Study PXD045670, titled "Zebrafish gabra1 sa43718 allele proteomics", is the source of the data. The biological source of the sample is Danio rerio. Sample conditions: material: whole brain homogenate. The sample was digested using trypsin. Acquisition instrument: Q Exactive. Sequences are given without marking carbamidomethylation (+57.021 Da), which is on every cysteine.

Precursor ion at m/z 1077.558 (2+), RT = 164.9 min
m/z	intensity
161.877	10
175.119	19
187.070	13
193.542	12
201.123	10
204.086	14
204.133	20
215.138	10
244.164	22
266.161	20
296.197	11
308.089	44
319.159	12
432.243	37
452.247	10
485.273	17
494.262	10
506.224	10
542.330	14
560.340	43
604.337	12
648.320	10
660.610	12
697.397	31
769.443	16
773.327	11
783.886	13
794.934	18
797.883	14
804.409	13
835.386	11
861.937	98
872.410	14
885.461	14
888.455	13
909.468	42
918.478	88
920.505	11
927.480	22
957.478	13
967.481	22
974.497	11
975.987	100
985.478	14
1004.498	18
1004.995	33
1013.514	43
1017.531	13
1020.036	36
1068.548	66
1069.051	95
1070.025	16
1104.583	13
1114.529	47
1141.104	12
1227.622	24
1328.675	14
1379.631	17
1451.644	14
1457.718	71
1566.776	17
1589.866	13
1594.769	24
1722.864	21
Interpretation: DAESVDRVLELTEHKLDGK [0.99]
Chemical formula: C91H152N26O34
Matched intensity: 70%
Bond coverage: 15 of 18
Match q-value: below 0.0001
From protein: Heterogeneous nuclear ribonucleoprotein D-like isoform X1 (hnrnpdl, A0AC58GJC7)
Location: 80-98
Taxon: Danio rerio
Neutral mass: 2153.101 Da
Residues the ladder does not order: E3-D6
Assigned peaks: 187.070 b2, 204.133 y2, 215.138 internal LT, 266.161 internal HK, 319.159 y3, 432.243 y4, 542.330 y5-H2O, 560.340 y5, 697.397 y6, 769.443 y13 2+, 773.327 b7, 797.883 b14 2+, 861.937 b15 2+, 872.410 b8, 909.468 y8-H2O, 918.478 b16 2+, 927.480 y8, 967.481 b9-H2O, 975.987 b17 2+, 985.478 b9, 1004.498 b18 2+, 1004.995 b18 2+ isotope, 1020.036 y18 2+, 1068.548 precursor-H2O 2+, 1069.051 precursor-NH3 2+, 1114.529 b10, 1227.622 b11, 1328.675 b12, 1457.718 b13, 1566.776 a14, 1594.769 b14, 1722.864 b15